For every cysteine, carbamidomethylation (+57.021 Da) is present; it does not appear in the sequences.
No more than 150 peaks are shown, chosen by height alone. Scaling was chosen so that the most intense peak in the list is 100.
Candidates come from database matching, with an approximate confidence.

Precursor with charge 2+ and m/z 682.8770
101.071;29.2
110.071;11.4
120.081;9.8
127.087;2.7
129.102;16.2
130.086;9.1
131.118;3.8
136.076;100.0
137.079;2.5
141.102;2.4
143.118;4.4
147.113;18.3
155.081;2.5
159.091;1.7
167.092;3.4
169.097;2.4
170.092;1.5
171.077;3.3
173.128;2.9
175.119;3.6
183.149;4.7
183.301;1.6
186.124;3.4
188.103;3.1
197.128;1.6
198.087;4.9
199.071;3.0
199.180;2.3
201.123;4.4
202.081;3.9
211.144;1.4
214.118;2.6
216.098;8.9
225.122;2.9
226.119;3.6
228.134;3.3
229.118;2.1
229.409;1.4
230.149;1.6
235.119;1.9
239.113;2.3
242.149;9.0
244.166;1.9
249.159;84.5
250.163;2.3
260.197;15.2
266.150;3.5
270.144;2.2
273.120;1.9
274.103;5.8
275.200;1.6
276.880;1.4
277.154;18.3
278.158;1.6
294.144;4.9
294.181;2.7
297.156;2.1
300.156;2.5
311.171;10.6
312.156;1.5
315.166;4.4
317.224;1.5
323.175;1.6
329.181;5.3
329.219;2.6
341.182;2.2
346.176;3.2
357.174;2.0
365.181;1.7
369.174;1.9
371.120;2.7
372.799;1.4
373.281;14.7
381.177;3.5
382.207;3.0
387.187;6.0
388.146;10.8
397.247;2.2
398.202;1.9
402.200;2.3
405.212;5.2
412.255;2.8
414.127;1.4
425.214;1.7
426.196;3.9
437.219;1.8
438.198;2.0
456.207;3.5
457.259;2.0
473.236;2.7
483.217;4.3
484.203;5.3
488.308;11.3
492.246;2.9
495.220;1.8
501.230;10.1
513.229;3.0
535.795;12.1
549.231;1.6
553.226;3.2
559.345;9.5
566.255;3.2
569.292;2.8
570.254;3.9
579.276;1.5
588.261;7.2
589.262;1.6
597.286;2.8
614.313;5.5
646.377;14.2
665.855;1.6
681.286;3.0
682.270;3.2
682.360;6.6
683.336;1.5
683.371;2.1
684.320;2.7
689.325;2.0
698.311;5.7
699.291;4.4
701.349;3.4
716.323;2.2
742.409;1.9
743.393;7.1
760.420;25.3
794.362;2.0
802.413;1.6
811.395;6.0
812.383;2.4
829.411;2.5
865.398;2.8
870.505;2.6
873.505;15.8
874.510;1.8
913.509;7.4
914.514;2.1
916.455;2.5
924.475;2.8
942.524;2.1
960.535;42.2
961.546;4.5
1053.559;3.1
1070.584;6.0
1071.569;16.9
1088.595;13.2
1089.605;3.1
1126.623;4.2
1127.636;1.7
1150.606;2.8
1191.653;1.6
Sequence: YLQSLNSADLLK, 99%
PTMs: none; Elemental formula: C61H101N15O20; Calculated monoisotopic mass: 1363.7347 Da; Matched intensity: 66%; Cleavages seen: 10 of 11; Residues the ladder does not order: Y1-L2
Peak identities: y1 at 147.113, y2 at 260.197, y3 at 373.281, y4 at 488.308, y5 at 559.345, y6 at 646.377, y7 at 760.420, y8 at 873.505, y9 at 960.535, y10 at 1088.595, b2 at 277.154, b3 at 405.212, b4 at 492.246, y1-H2O at 129.102, y1-NH3 at 130.086, y7-H2O at 742.409, y7-NH3 at 743.393, y9-H2O at 942.524, y10-H2O at 1070.584, y10-NH3 at 1071.569, y10-H2O²⁺ at 535.795, a2 at 249.159, int SL-CO at 173.128, int QS-CO at 188.103, int QS-H2O at 198.087, int SL at 201.123, int NS at 202.081, int QS at 216.098, int LN at 228.134, int DL at 229.118, int LQ at 242.149, int NSA at 273.120, int SAD at 274.103, int SLN-H2O at 297.156, int ADL at 300.156, int LQS-H2O at 311.171, int SLN at 315.166, int LQS at 329.181, int SADL at 387.187, int NSAD at 388.146, int SLNS at 402.200, imm(Q) at 101.071, imm(Y) at 136.076, imm(Y) isotope at 137.079, a2 isotope at 250.163, b2 isotope at 278.158, y8 isotope at 874.510, y9 isotope at 961.546, y10 isotope at 1089.605

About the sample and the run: The sample was taken from Homo sapiens. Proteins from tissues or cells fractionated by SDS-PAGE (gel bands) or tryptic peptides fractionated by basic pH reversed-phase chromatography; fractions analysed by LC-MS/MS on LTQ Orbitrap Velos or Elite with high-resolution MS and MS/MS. Conditions of this sample: clinical group: histologically normal; time: adult; material: esophagus; extract: basic reversed-phase peptide fractionation; method: basic reversed-phase fractionation, LTQ Orbitrap Velos; fraction: 13. Method used for fragmentation: HCD.